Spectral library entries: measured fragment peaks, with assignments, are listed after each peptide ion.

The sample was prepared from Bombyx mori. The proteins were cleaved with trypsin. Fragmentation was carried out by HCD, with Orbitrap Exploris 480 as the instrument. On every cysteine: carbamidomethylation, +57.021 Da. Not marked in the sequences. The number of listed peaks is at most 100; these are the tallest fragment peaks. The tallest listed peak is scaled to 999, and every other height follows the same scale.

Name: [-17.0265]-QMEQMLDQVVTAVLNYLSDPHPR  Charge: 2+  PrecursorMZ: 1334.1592
185.0822	72	?
195.1236	52	?
225.1126	27	?
228.2876	96	?
240.0985	54	internal EQ-H2O
243.0814	35	b2
258.1090	78	internal EQ
260.1118	36	?
261.1605	50	?
263.1406	82	?
272.1727	150	y2
290.1873	37	?
357.1786	43	internal LDQ
372.1247	81	b3
389.1483	60	internal MEQ
410.2323	27	?
472.1852	34	a4
488.2142	56	?
489.2621	26	y4-NH3
497.3034	32	?
500.0969	45	?
500.1826	594	b4
506.2857	999	y4
534.1870	101	?
538.2007	35	?
555.2240	30	?
587.2876	27	?
603.2256	36	a5
613.2191	27	b5-H2O
621.3149	47	y5
631.2233	561	b5
631.3448	41	?
633.2476	121	?
642.2438	29	?
643.3047	36	?
664.3104	28	?
695.2677	36	?
708.3431	65	y6
727.2841	27	b6-NH3
731.2902	29	?
744.3068	284	b6
746.3290	78	?
776.6464	31	?
780.3339	31	?
807.3181	27	?
821.4450	49	?
830.3292	33	?
833.3452	28	?
834.3253	33	?
839.5032	53	?
858.3350	41	?
859.3355	107	b7
860.3517	78	?
871.3434	38	?
888.3445	39	?
895.3699	40	?
909.6946	31	?
915.3492	47	?
931.3918	37	?
937.1377	32	?
937.3759	31	?
942.0111	39	?
949.3934	52	?
952.3846	39	?
961.3920	47	?
969.3779	35	b8-H2O
982.3994	35	?
984.4970	78	y8
987.4048	49	b8
1013.4168	49	?
1020.4007	35	?
1023.7435	35	?
1024.3999	36	?
1025.5928	30	?
1039.4058	40	?
1047.4010	46	?
1068.4537	53	b9-H2O
1069.4423	39	b9-NH3
1071.4463	54	?
1086.4607	240	b9
1098.5364	136	y9
1116.4664	39	?
1165.4836	39	?
1185.5208	47	b10
1211.6289	189	y10
1310.6812	178	y11
1311.7075	85	?
1325.6631	41	?
1381.7307	130	y12
1482.7794	308	y13
1525.8252	68	?
1581.8403	369	y14
1596.8524	50	?
1680.9092	112	y15
1681.9377	107	?
1808.9532	53	y16
1809.9840	52	?
1923.9691	111	y17
1925.0133	113	?
2130.9717	32	?
Certainty: probable